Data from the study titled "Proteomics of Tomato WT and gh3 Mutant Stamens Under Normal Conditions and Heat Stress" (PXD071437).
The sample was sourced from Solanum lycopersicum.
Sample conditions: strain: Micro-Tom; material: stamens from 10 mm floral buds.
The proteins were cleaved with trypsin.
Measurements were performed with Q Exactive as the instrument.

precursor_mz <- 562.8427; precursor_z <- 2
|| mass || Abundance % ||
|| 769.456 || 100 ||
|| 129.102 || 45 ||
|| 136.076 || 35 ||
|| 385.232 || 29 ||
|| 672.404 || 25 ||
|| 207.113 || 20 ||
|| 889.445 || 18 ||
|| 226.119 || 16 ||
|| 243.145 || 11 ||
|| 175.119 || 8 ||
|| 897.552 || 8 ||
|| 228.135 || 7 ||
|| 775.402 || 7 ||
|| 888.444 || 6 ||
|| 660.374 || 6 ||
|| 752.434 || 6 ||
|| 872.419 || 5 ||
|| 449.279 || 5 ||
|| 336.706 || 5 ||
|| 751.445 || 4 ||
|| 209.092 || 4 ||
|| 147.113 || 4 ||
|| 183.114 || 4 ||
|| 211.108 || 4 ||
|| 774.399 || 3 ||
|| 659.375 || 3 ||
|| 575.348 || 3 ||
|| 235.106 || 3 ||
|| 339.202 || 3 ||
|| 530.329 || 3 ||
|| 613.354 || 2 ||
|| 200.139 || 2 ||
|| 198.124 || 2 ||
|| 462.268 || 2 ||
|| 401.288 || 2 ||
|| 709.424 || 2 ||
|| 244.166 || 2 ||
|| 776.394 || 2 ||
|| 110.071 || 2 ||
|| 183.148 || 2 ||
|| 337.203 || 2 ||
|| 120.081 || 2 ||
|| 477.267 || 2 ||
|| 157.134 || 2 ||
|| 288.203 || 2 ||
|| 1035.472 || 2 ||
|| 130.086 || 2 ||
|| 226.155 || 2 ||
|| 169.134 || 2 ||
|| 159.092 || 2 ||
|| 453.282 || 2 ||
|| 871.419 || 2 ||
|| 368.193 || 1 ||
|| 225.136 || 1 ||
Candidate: INKPPLSLSR (confidence 0.99)
Elemental formula: C50H89N15O14 | Monoisotopic mass: 1123.6713 Da | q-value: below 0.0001 | Protein: PUA domain-containing protein (A0A3Q7ENE9) | Location: 255-264 | Species: Solanum lycopersicum | Observed mass: 1123.671 Da
Labelled peaks: 769.46 y7, 385.23 y7^2+, 672.40 y6, 243.15 internal NK, 175.12 y1, 897.55 y8, 228.14 b2, 752.43 y7-17, 449.28 y8^2+, 336.71 y6^2+, 751.45 y7-18, 211.11 b2-17, 575.35 y5, 339.20 b3-17, 200.14 a2, 462.27 y4, 226.16 internal KP, 453.28 b4
Probably co-isolated: AYNDEEIIR [z=2] - 235.11 b2, 288.20 y2, 401.29 y3, 530.33 y4, 659.38 y5, 774.40 y6, 888.44 y7